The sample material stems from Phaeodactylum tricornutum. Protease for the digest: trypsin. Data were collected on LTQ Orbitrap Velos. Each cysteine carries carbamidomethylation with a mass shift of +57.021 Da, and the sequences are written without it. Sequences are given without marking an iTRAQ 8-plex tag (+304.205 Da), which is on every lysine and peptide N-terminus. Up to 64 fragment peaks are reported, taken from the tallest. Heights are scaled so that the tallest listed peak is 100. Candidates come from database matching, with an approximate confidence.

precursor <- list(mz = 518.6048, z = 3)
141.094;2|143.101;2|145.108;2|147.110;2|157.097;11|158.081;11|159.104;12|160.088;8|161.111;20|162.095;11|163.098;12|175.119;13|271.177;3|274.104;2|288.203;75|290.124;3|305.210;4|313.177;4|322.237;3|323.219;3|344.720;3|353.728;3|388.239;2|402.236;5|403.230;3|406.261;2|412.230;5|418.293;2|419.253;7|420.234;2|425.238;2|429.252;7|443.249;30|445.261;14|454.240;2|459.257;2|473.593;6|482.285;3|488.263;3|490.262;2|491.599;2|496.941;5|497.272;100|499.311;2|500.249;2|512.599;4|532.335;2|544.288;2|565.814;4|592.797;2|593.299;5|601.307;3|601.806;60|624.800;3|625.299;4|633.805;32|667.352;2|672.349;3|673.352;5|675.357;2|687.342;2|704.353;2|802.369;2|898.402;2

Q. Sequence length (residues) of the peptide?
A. The peptide is 10 residues long.

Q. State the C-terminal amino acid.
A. That is arginine (R).

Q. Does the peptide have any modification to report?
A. Yep: oxidation on M6.

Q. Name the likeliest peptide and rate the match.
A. NLRDNM(+15.99)SDLR
Match confidence: secure, 99%

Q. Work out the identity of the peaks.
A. 175.119 is y_1 +R, 288.203 is y_2 +L, 403.230 is y_3 +D, 490.262 is y_4 +S, 419.253 is b_1 +N, 532.335 is b_2 +L, 344.720 is b_3^2+ +R, 402.236 is b_4^2+ +D, 459.257 is b_5^2+ +N, 633.805 is b_8^2+ +M(+15.99)SD, 271.177 is y_2-NH3, 687.342 is y_6-CH4SO, 802.369 is y_7-CH4SO, 624.800 is b_8-H2O^2+, 625.299 is b_8-NH3^2+, 497.272 is parent-CH4SO^3+, 512.599 is parent-H2O^3+, 305.210 is cleaved tag